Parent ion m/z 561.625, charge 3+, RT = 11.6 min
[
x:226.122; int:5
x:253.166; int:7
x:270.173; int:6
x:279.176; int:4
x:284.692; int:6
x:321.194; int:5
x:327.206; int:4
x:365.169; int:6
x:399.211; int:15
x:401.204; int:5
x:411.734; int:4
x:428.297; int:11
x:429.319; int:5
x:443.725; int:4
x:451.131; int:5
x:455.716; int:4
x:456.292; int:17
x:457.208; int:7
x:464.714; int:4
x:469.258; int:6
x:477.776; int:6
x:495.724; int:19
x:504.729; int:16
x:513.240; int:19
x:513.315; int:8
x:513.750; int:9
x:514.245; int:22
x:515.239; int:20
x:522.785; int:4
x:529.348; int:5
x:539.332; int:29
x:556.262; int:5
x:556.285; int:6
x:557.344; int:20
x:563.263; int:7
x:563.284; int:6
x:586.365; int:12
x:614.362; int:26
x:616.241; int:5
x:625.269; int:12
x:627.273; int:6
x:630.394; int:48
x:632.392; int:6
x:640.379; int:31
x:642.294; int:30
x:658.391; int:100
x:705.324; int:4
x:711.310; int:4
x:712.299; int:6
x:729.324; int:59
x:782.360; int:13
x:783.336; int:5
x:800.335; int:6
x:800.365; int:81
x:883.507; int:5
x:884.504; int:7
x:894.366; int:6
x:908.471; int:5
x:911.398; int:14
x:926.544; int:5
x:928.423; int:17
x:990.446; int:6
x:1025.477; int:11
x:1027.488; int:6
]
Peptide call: RLSVTTPQASQDAH[Oxidation]R (moderate, 70%)
Precursor neutral mass: 1681.853 Da
Annotation: b2-NH3 253.17; b5-H2O++ 270.17; b5++ 279.18; y6++ 365.17; y3 399.21; a4 428.30; y8-H2O++ 455.72; b4 456.29; y8++ 464.71; b9-NH3++ 469.26; b9++ 477.78; y9-NH3++ 504.73; y9++ 513.24; y4 514.25; a5 529.35; b5-H2O 539.33; b5 557.34; y5-NH3 625.27; int PQASQD 627.27; a6 630.39; b6-H2O 640.38; y5 642.29; b6 658.39; y6-H2O 711.31; y6-NH3 712.30; y6 729.32; y7-H2O 782.36; y7-NH3 783.34; y7 800.37; b8 883.51; y8-NH3 911.40; y8 928.42; y9 1025.48

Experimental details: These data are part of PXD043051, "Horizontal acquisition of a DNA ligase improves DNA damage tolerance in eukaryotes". The sample material stems from Adineta vaga. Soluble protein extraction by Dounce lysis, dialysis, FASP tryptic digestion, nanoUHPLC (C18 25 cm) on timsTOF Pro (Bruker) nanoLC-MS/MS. The sample: material: whole animal soluble protein extract. The protease here was trypsin. Measurements were performed with timsTOF Pro as the instrument.